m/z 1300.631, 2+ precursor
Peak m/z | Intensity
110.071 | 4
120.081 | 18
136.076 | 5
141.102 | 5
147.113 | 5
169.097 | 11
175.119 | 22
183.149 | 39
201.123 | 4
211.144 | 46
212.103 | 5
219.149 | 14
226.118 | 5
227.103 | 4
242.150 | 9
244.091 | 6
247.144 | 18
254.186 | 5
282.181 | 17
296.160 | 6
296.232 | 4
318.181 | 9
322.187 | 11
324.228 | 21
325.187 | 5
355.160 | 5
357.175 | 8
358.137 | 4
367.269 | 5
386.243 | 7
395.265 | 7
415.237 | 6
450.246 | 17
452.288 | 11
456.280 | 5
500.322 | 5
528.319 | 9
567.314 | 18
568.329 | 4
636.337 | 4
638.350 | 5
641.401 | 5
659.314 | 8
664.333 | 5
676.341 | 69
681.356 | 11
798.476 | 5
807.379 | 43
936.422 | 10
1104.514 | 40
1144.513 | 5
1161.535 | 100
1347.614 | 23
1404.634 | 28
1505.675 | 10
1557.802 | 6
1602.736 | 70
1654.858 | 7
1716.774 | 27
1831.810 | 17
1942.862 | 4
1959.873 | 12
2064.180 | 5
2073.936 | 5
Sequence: FVAPIIQDNPTGWGPAEMPEQFR (99%)
Mods: none; Elemental formula: C119H174N30O34S; Monoisotopic mass: 2599.2529 Da; Intensity explained: 89%; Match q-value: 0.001; Source protein: Eukaryotic translation initiation factor 3 subunit D (LOC118264749, A0A2H1VFC7); Residues: 14-36; Protein's organism: Spodoptera frugiperda; Order not shown by the fragments: F1-V2, P15-A16, P19-E20
Marked peaks: y1 at 175.119 | y2 at 322.187 | y3 at 450.246 | y5 at 676.341 | y6 at 807.379 | y7 at 936.422 | y9 at 1104.514 | y10 at 1161.535 | y11 at 1347.614 | y12 at 1404.634 | y13 at 1505.675 | y14 at 1602.736 | y15 at 1716.774 | y16 at 1831.810 | y17 at 1959.873 | b2 at 247.144 | b3 at 318.181 | b4 at 415.237 | b5 at 528.319 | b6 at 641.401 | y5-NH3 at 659.314 | y10-NH3 at 1144.513 | a2 at 219.149 | a5 at 500.322 | int(AP-CO) at 141.102 | int(AP) at 169.097 | int(PI-CO) at 183.149 | int(PI) at 211.144 | int(NP) at 212.103 | int(GPA) at 226.118 | int(PE) at 227.103 | int(IQ) at 242.150 | int(QD) at 244.091 | int(API) at 282.181 | int(PII) at 324.228 | int(PEQ) at 355.160 | int(IQD) at 357.175 | int(QDN) at 358.137 | int(APII) at 395.265 | int(PIIQ) at 452.288 | int(PIIQD) at 567.314 | int(PIIQDN) at 681.356 | imm. F at 120.081

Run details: The study covers Spodoptera frugiperda and Trichoplusia ni. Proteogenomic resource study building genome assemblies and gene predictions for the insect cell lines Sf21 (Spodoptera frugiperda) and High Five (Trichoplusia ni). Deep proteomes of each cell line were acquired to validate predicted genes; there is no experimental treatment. Sample details: strain: Sf21; material: cells; extract: tryptic peptides, high pH reversed-phase prefractionated; method: MaxQuant Andromeda peak list, HCD FTMS. The proteins were cleaved with trypsin. Multiply charged fragments may be listed at their singly charged m/z, since the data were charge-deconvoluted.